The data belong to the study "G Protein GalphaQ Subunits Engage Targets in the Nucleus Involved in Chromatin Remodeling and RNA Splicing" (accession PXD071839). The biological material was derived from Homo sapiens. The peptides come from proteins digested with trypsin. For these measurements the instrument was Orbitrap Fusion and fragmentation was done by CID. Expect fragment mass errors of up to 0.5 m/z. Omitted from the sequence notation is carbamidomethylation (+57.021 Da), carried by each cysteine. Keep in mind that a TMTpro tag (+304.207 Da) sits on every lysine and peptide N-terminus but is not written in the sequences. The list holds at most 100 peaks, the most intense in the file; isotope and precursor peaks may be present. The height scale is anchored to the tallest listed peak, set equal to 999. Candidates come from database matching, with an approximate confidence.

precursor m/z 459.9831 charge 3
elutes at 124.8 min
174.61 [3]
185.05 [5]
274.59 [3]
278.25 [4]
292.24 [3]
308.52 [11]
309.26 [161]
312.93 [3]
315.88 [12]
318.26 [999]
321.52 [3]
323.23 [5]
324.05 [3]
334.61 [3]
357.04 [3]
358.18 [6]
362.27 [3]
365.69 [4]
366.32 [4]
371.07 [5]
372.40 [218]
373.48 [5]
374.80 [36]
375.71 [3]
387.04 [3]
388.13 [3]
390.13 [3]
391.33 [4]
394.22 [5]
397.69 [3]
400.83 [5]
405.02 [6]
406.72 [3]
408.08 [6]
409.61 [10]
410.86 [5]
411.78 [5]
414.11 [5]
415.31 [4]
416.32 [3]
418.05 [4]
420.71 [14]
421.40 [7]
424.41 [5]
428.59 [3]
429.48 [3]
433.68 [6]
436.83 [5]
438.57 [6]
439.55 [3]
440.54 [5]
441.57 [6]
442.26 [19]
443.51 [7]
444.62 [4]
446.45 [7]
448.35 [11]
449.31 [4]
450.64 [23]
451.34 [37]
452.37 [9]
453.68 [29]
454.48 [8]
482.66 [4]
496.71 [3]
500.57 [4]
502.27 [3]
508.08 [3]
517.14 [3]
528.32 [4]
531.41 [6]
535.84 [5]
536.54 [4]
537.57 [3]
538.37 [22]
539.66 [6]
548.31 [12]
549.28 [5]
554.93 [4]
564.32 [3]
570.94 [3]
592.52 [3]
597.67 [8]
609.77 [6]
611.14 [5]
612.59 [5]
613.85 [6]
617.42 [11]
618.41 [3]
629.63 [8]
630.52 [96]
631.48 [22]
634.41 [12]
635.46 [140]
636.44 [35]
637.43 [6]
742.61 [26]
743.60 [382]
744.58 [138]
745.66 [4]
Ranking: {"ILVIPSK": "confident, 99%"}
Mods: only the fixed ones
Molecular formula: C53[13C]14H118N10[15N]4O15
Cleavages seen: 4 of 6
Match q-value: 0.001
Order not fixed by the main ion series: I1-V3
Ion assignments: y3^2+ 318.26, b4 743.60, b4^2+ 372.40, y3-H2O^2+ 309.26, y3 635.46, b4 13C 744.58, b3 630.52, y1 451.34, y4^2+ 374.80, y3 13C 636.44, b3 13C 631.48, y2 538.37, y1 13C 452.37